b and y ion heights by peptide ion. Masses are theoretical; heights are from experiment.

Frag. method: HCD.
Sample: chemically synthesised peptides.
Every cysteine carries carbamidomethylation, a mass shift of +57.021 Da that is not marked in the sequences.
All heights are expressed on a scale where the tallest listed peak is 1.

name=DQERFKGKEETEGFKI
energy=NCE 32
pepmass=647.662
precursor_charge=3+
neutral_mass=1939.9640
#Product m/z	RA	annotation
132.102	0.120	y(1)
244.093	0.090	b(2)
260.197	0.270	y(2)
373.135	0.020	b(3)
407.265	0.020	y(3)
431.214	0.020	b(7)^2
464.287	0.070	y(4)
495.262	0.200	b(8)^2
529.237	0.060	b(4)
540.782	0.020	y(9)^2
559.783	0.100	b(9)^2
569.293	0.050	y(10)^2
593.329	0.020	y(5)
624.304	0.110	b(10)^2
633.340	0.030	y(11)^2
674.828	0.090	b(11)^2
676.305	0.050	b(5)
694.377	0.060	y(6)
739.350	0.170	b(12)^2
767.860	0.360	b(13)^2
804.400	0.200	b(6)
823.420	0.090	y(7)
841.394	1.000	b(14)^2
849.446	0.040	y(14)^2
861.421	0.070	b(7)
905.442	0.130	b(15)^2
952.462	0.080	y(8)
989.516	0.040	b(8)
1118.559	0.020	b(9)
1137.579	0.030	y(10)
1247.601	0.020	b(10)

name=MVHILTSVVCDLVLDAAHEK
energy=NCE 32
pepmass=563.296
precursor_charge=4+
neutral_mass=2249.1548
#Product m/z	RA	annotation
147.113	0.060	y(1)
276.155	0.070	y(2)
278.148	0.020	y(5)^2
297.675	0.010	b(5)^2
335.661	0.020	y(6)^2
348.199	0.050	b(6)^2
368.175	0.320	b(3)
391.715	0.020	b(7)^2
392.203	0.090	y(7)^2
413.214	0.180	y(3)
424.208	0.070	y(11)^3
441.249	0.040	b(8)^2
441.738	0.080	y(8)^2
457.231	0.070	y(12)^3
481.259	0.300	b(4)
484.251	0.130	y(4)
490.784	0.020	b(9)^2
498.280	0.060	y(9)^2
555.289	0.300	y(5)
555.793	0.070	y(10)^2
594.343	0.280	b(5)
628.336	0.230	y(17)^3
635.808	0.420	y(11)^2
670.315	0.570	y(6)
685.343	0.260	y(12)^2
695.391	0.150	b(6)
734.877	0.050	y(13)^2
778.393	0.020	y(14)^2
782.423	0.190	b(7)
783.400	1.000	y(7)
881.491	0.100	b(8)
882.468	0.510	y(8)
885.459	0.040	y(16)^2
980.560	0.080	b(9)
995.552	0.170	y(9)
1110.579	0.190	y(10)
1270.610	0.070	y(11)

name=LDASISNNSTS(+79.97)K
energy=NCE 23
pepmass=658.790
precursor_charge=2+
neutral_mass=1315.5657
#Product m/z	RA	annotation
147.113	0.050	y(1)
229.118	0.410	b(2)
300.155	0.230	b(3)
314.111	0.040	y(2)
387.187	0.250	b(4)
415.159	0.020	y(3)
465.700	0.030	y(8)^2
500.271	0.150	b(5)
502.191	0.060	y(4)
544.735	0.270	y(10)^2
587.304	0.040	b(6)
602.248	0.050	y(11)^2
616.234	0.080	y(5)
730.277	0.140	y(6)
815.389	0.030	b(8)
817.309	1.000	y(7)
930.393	0.320	y(8)
1017.425	0.360	y(9)
1088.462	0.310	y(10)
1203.489	0.080	y(11)

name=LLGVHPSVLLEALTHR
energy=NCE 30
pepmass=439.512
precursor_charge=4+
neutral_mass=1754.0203
#Product m/z	RA	annotation
156.593	0.020	y(2)^2
175.119	0.250	y(1)
207.116	0.060	y(3)^2
227.175	0.250	b(2)
263.658	0.120	y(4)^2
284.197	0.020	b(3)
299.177	0.170	y(5)^2
312.178	0.260	y(2)
363.698	0.100	y(6)^2
402.242	0.110	b(8)^2
412.575	0.050	y(11)^3
413.226	1.000	y(3)
420.240	0.100	y(7)^2
458.261	0.100	y(12)^3
458.784	0.070	b(9)^2
510.291	0.110	y(14)^3
520.324	0.020	b(5)
526.310	0.720	y(4)
547.986	0.080	y(15)^3
569.833	0.020	y(10)^2
597.347	0.920	y(5)
618.359	0.310	y(11)^2
686.888	0.060	y(12)^2
704.409	0.020	b(7)
726.389	1.000	y(6)
803.477	0.790	b(8)
839.473	0.380	y(7)
916.561	0.300	b(9)
952.557	0.090	y(8)
1029.646	0.050	b(10)
1138.658	0.030	y(10)

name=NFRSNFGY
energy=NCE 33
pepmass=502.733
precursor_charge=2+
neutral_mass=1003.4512
#Product m/z	RA	annotation
182.081	1.000	y(1)
239.103	0.400	y(2)
262.119	0.040	b(2)
386.171	0.030	y(3)
412.196	0.030	b(7)^2
418.220	0.070	b(3)
505.252	0.070	b(4)
619.295	0.570	b(5)
743.347	0.190	y(6)
766.363	0.290	b(6)
823.385	0.510	b(7)
890.416	0.080	y(7)

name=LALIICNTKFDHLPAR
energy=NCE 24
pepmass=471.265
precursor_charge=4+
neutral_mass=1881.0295
#Product m/z	RA	annotation
172.108	0.010	y(3)^2
175.119	0.020	y(1)
185.128	0.360	b(2)
297.180	0.020	y(5)^2
298.213	0.110	b(3)
343.209	0.190	y(3)
411.297	0.030	b(4)
428.227	0.020	y(7)^2
453.559	0.070	y(11)^3
456.293	0.040	y(4)
476.255	0.010	b(12)^3
491.254	0.480	y(12)^3
492.275	0.010	y(8)^2
528.949	0.470	y(13)^3
542.799	0.020	y(9)^2
566.643	1.000	y(14)^3
590.322	0.410	y(15)^3
593.352	0.040	y(5)
599.820	0.090	y(10)^2
679.835	0.370	y(11)^2
713.879	0.030	b(12)^2
736.377	0.560	y(12)^2
792.919	0.130	y(13)^2
855.447	0.010	y(7)

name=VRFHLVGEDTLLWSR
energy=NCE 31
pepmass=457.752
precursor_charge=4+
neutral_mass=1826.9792
#Product m/z	RA	annotation
175.119	0.190	y(1)
256.177	0.020	b(2)
262.151	0.250	y(2)
270.656	0.020	b(4)^2
281.161	0.080	y(4)^2
327.198	0.130	b(5)^2
376.732	0.100	b(6)^2
405.243	0.090	b(7)^2
448.230	1.000	y(3)
469.764	0.180	b(8)^2
527.277	0.650	b(9)^2
540.304	0.190	b(4)
561.314	0.730	y(4)
577.801	0.350	b(10)^2
634.343	0.020	b(11)^2
653.388	0.160	b(5)
674.398	0.060	y(5)
752.457	0.220	b(6)
809.478	0.020	b(7)
1053.548	0.060	b(9)
1154.595	0.060	b(10)

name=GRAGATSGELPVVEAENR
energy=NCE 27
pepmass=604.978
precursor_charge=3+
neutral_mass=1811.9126
#Product m/z	RA	annotation
175.119	0.020	y(1)
289.162	0.050	y(2)
329.667	0.010	b(8)^2
359.180	0.020	y(6)^2
394.188	0.100	b(9)^2
413.226	0.020	b(5)
418.204	0.060	y(3)
450.730	0.090	b(10)^2
457.241	0.880	y(8)^2
489.242	0.170	y(4)
499.257	0.170	b(11)^2
513.783	0.090	y(9)^2
514.273	0.050	b(6)
548.791	0.070	b(12)^2
598.325	0.030	b(13)^2
601.305	0.040	b(7)
618.284	0.310	y(5)
658.327	0.070	b(8)
662.846	0.020	b(14)^2
717.353	0.530	y(6)
787.369	0.850	b(9)
800.402	0.010	y(16)^2
816.421	0.160	y(7)
900.453	0.770	b(10)
913.474	1.000	y(8)
1026.558	0.020	y(9)
1096.575	0.070	b(12)

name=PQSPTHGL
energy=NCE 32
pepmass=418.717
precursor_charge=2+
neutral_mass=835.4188
#Product m/z	RA	annotation
132.102	0.160	y(1)
189.123	0.140	y(2)
226.119	0.760	b(2)
262.645	0.080	y(5)^2
313.151	0.330	b(3)
324.659	0.210	b(6)^2
326.182	1.000	y(3)
353.169	0.100	b(7)^2
410.203	0.150	b(4)
427.230	0.170	y(4)
511.251	0.170	b(5)
524.283	0.520	y(5)
611.315	0.800	y(6)
739.373	0.140	y(7)

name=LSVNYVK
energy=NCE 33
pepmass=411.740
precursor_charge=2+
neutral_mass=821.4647
#Product m/z	RA	annotation
147.113	0.280	y(1)
201.123	0.210	b(2)
246.181	0.340	y(2)
355.198	0.020	y(6)^2
409.245	0.310	y(3)
414.235	0.020	b(4)
523.287	0.430	y(4)
577.298	0.020	b(5)
622.356	0.460	y(5)
709.388	1.000	y(6)

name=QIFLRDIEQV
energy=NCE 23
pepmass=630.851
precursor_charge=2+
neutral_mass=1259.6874
#Product m/z	RA	annotation
118.086	0.120	y(1)
242.150	0.400	b(2)
246.145	0.470	y(2)
375.187	0.150	y(3)
389.218	0.080	b(3)
488.271	0.020	y(4)
502.302	0.040	b(4)
508.282	0.130	b(8)^2
510.280	0.030	y(8)^2
572.311	0.610	b(9)^2
603.298	0.020	y(5)
658.404	0.040	b(5)
759.400	0.170	y(6)
773.430	0.050	b(6)
872.484	0.180	y(7)
886.515	0.260	b(7)
1015.557	0.680	b(8)
1019.552	1.000	y(8)
1132.636	0.040	y(9)
1143.616	0.090	b(9)

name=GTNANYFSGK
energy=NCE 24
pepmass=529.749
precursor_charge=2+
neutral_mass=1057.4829
#Product m/z	RA	annotation
147.113	0.040	y(1)
159.076	0.360	b(2)
204.134	0.180	y(2)
273.119	0.170	b(3)
291.166	0.390	y(3)
344.156	0.200	b(4)
438.235	0.380	y(4)
450.714	0.440	y(8)^2
458.199	0.050	b(5)
501.238	0.100	y(9)^2
601.298	0.480	y(5)
621.263	0.050	b(6)
715.341	0.910	y(6)
768.331	0.030	b(7)
786.378	0.680	y(7)
855.363	0.030	b(8)
900.421	1.000	y(8)

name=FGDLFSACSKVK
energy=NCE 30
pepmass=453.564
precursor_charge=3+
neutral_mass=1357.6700
#Product m/z	RA	annotation
147.113	0.320	y(1)
205.097	0.230	b(2)
246.181	0.080	y(2)
311.173	0.110	y(5)^2
320.124	0.460	b(3)
346.692	0.080	y(6)^2
374.276	0.050	y(3)
390.208	0.130	y(7)^2
433.208	0.130	b(4)
461.308	0.200	y(4)
463.742	0.310	y(8)^2
520.284	0.150	y(9)^2
577.797	0.110	y(10)^2
580.277	0.080	b(5)
606.308	0.360	y(11)^2
621.339	0.500	y(5)
692.376	0.400	y(6)
779.408	1.000	y(7)
926.476	0.470	y(8)